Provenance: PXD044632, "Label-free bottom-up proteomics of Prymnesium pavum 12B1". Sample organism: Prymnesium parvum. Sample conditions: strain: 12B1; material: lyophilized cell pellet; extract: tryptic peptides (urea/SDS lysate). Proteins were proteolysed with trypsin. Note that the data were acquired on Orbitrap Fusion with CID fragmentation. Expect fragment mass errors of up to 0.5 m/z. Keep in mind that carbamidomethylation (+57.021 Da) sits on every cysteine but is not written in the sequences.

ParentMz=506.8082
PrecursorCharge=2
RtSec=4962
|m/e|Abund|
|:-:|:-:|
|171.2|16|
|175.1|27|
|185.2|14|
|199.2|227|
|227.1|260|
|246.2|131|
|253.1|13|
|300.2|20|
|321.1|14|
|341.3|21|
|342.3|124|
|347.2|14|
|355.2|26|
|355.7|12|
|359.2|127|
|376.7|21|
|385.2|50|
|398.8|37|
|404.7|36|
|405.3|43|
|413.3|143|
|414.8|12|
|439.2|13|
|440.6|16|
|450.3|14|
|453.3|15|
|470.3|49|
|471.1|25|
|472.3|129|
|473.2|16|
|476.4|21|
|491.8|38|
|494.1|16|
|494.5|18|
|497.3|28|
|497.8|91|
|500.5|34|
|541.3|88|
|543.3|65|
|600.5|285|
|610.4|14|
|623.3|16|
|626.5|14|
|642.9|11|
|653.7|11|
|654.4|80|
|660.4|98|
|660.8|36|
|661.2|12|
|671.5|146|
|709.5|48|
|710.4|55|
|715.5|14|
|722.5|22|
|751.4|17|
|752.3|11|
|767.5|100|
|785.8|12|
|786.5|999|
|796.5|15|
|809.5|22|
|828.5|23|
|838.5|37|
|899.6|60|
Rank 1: ILDAGALLAR [0.99]
Modified residues: none
Formula: C45H81N13O13
Calculated monoisotopic mass: 1011.6077 Da
Error: -5.8 ppm
Matched intensity: 75%
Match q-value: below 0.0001
Organism: Prymnesium parvum
Precursor neutral mass: 1011.602 Da
Stretches of unproven order: none
Marked peaks:
- y8, 786.5
- y6, 600.5
- b2, 227.1
- a2, 199.2
- y7, 671.5
- b4, 413.3
- y2, 246.2
- y4, 472.3
- y3, 359.2
- b3, 342.3
- b8, 767.5
- p-H2O^2, 497.8
- b6, 541.3
- y5, 543.3
- y9, 899.6
- a4, 385.2
- b5, 470.3
- b9, 838.5
- y1, 175.1
- y3-H2O, 341.3
- y4 iso1, 473.2